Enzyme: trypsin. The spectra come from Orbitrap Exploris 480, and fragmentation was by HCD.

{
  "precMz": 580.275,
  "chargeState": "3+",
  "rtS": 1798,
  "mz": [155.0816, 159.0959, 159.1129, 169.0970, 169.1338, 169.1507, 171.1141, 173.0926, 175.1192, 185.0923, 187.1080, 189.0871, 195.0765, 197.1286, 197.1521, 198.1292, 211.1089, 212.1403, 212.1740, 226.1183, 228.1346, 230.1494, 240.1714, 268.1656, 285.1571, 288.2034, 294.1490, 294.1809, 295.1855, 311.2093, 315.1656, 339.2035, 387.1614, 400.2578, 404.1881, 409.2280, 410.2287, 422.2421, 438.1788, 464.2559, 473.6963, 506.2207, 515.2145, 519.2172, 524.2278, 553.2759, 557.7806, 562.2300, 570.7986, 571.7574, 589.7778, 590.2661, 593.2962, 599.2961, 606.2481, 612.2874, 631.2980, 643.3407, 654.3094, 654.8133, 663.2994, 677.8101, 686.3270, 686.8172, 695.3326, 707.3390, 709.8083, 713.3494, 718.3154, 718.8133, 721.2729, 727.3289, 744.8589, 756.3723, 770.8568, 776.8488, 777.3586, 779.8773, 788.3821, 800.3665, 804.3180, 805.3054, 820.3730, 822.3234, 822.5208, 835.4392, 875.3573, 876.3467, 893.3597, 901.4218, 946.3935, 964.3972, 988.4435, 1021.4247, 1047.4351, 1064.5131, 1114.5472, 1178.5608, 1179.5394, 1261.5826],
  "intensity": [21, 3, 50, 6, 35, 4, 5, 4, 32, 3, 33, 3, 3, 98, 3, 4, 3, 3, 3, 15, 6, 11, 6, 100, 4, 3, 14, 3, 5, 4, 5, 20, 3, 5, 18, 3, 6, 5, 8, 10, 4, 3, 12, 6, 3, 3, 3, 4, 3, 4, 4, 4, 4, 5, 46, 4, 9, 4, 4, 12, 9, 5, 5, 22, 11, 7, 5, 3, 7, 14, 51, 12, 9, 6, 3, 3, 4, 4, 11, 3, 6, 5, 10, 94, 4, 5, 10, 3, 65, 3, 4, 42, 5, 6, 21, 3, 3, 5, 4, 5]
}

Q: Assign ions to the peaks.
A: 268.1656 (b3-H2O), 159.1129 (a2), 187.1080 (b2), 294.1490 (y2), 718.8133 (y12-NH3++), 727.3289 (y12++), 230.1494 (y2-CH4SO), 788.3821 (y14-CH4SO++), 464.2559 (y4), 820.3730 (y14++), 663.2994 (y11++), 631.2980 (y11-CH4SO++), 744.8589 (y13-CH4SO++), 718.3154 (y12-H2O++), 707.3390 (y6), 169.0970 (b2-H2O), 835.4392 (y7), 400.2578 (y4-CH4SO), 1178.5608 (y10), 1261.5826 (y11-CH4SO), 315.1656 (int(SVQ)), 643.3407 (y6-CH4SO), 593.2962 (y5), 589.7778 (y10++), 776.8488 (y13++), 1114.5472 (y10-CH4SO), 1064.5131 (y9), 557.7806 (y10-CH4SO++)

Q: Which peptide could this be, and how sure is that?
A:
* VSVQM[Oxidation]NNDKNEGLM[Oxidation]K (almost certain)